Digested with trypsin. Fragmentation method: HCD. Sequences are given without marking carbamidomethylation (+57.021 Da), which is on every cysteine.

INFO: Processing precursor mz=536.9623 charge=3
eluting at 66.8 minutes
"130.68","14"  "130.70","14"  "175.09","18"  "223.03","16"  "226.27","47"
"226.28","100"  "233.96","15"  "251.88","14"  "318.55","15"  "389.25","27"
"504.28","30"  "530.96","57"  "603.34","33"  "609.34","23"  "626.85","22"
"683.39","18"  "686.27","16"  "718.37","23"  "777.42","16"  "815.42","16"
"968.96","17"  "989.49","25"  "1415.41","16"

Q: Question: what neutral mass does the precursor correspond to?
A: Result 1607.865 Da; calc: (m/z − 1.00728) × 3.

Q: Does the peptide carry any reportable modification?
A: The answer is no.

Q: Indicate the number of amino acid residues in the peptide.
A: 14 residues in total.

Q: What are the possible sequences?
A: {"QDLLRPAPDVDITR": "firm"}

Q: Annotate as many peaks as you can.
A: y3+ = 389.25, y4+ = 504.28, y5+ = 603.34, y6+ = 718.37, y7+ = 815.42, y11++ = 626.85, y12++ = 683.39, b5-NH3+ = 609.34, b7-NH3+ = 777.42, b9-NH3+ = 989.49, p-H2O+++ = 530.96

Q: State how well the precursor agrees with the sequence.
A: The m/z should be 536.9616 in theory, so the error is +1.2 ppm.

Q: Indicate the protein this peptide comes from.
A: Uncharacterized protein (CHLRE_04g228750v5, A8ITD3, Chlamydomonas reinhardtii), residues 110 to 123.

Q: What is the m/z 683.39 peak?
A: The ion observed at m/z 683.39 is y12++. It represents the last 12 residues (LLRPAPDVDITR), charge 2+.

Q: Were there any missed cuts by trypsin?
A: No, none.